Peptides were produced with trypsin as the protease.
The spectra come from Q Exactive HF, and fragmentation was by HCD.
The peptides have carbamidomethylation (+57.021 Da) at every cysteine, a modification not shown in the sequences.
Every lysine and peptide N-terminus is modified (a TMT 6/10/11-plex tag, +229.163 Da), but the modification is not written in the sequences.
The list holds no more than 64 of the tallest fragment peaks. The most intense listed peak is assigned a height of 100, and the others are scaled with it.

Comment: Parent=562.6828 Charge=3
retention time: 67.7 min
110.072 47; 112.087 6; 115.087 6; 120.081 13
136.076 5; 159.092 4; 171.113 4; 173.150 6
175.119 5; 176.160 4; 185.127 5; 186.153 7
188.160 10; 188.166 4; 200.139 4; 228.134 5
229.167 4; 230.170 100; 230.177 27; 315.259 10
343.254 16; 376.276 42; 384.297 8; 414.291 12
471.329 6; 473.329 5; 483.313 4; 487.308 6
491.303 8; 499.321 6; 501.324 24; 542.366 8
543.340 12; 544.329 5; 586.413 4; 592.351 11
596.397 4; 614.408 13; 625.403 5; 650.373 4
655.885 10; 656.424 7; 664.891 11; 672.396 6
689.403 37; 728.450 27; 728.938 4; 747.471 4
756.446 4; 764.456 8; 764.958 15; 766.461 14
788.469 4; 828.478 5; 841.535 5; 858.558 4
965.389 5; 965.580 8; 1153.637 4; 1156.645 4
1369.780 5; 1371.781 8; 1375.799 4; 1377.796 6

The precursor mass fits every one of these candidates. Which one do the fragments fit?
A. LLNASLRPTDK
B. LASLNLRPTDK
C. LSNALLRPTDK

B, that is, LASLNLRPTDK. The b and y ion matches total 10 for A, 13 for B and 11 for C.

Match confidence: 0.99
Fragment ions: 230.170 [intact tag]; 376.276 [y1+]; 689.403 [y4+]; 728.450 [b5+]; 501.324 [b3+]; 343.254 [b1+]; 614.408 [b4+]; 414.291 [b2+]; 592.351 [y3+]; 315.259 [a1+]; 655.885 [b10++]; 491.303 [y2+]; 499.321 [b7++]; 672.396 [y10++]; 112.087 [imm. R-NH3]; 473.329 [a3+]; 841.535 [b6+]; 828.478 [y5-NH3+]; 596.397 [b4-H2O+]; 483.313 [b3-H2O+]; 586.413 [a4+]